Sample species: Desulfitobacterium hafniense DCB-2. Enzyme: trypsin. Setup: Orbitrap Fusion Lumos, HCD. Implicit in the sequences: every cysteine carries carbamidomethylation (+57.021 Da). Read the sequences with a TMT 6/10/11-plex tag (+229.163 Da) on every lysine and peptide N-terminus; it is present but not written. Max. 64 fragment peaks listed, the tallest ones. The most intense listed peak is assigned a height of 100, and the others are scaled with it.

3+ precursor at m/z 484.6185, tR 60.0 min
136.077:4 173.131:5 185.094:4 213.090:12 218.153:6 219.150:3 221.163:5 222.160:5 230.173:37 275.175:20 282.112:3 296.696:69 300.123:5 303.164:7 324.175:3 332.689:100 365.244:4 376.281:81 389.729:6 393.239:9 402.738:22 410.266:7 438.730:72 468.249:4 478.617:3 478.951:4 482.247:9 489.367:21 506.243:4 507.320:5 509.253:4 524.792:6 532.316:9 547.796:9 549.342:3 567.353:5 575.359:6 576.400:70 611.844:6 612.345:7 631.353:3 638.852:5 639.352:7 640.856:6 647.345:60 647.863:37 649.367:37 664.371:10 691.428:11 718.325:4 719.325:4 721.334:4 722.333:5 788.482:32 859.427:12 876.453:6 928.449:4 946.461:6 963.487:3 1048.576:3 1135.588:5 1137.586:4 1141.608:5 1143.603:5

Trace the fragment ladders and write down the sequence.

With m/z 484.6185 and charge 3+, the precursor has a neutral mass of 1450.834 Da.

The y ions, taken from the C-terminus, build up from water plus a proton (19.018):
y1 376.281: +357.263 = K(+229.16)
y2 489.367: +113.086 = L/I
y3 576.400: +87.033 = S
y4 691.428: +115.028 = D
y5 788.482: +97.054 = P
Intact peptide (MH+) less the final y ion: 663.36 = a stretch that the mass alone does not identify

b ladder from the N-terminus, baseline proton = 1.007:
b1 393.239: +392.232 = Y with the terminal +229.16
b2 549.342: +156.103 = R
b3 664.371: +115.029 = D
b5 876.453: +212.082 = maybe D + P; order not shown
b6 963.487: +87.034 = S
MH+ minus water minus the last b ion: 470.34 = maybe K(+229.16) + L/I; order not shown

The matched peptide reads YRDPDSIK and has a calculated mass of 1450.819 Da. These steps cannot tell L from I.

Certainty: 0.99
Fragment annotation:
immonium Y	136.077
int. DP-CO	185.094
int. DP	213.090
intact tag	230.173
b2++	275.175
int. PDS-H2O	282.112
int. PDS	300.123
b3-NH3++	324.175
b3++	332.689
a1+	365.244
y1+	376.281
b1+	393.239
b5++	438.730
p-H2O+++	478.617
p-H2O+++ iso1	478.951
b6++	482.247
y2+	489.367
b2-NH3+	532.316
b2+	549.342
y3+	576.400
b3-NH3+	647.345
b3+	664.371
y4+	691.428
y5+	788.482
b5-NH3+	859.427
b5+	876.453
b6-NH3+	946.461
b6+	963.487